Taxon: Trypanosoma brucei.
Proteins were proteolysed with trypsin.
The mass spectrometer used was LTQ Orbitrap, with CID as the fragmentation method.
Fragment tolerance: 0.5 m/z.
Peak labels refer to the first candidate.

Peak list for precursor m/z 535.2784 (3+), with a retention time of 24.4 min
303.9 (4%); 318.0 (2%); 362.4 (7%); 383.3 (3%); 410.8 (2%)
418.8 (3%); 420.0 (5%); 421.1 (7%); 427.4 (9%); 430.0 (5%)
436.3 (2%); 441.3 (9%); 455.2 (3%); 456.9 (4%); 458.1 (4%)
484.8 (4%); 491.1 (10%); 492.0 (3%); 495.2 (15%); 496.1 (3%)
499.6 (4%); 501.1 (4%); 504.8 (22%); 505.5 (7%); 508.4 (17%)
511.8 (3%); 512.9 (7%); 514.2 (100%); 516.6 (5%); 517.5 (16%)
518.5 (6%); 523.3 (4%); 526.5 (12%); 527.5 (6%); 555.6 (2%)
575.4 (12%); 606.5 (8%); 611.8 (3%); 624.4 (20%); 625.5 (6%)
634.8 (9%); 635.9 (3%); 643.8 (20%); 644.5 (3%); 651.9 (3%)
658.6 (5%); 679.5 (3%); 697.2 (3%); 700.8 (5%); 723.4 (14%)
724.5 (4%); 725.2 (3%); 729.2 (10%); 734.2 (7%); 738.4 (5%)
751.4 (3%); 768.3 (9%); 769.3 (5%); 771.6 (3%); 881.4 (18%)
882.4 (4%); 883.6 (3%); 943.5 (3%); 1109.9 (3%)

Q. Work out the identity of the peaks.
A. 418.8 y7^2 | 441.3 b8^2 | 455.2 b4 | 491.1 b9^2 | 495.2 y4 | 496.1 y4 M+1 | 575.4 y10^2 | 624.4 y5 | 625.5 y5 M+1 | 634.8 y11-H2O^2 | 643.8 y11^2 | 723.4 y6 | 724.5 y6 M+1 | 729.2 y13^2 or b13^2 | 768.3 b7 | 769.3 b7 M+1 | 881.4 b8 | 882.4 b8 M+1

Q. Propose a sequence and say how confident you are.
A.
1. M(ox)GLHPSEIVEGYKK | 0.99

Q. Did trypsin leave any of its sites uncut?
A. Cleavage was missed after K13, for a total of 1.

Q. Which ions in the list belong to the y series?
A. y4, y5, y6, y7, y10 and y11.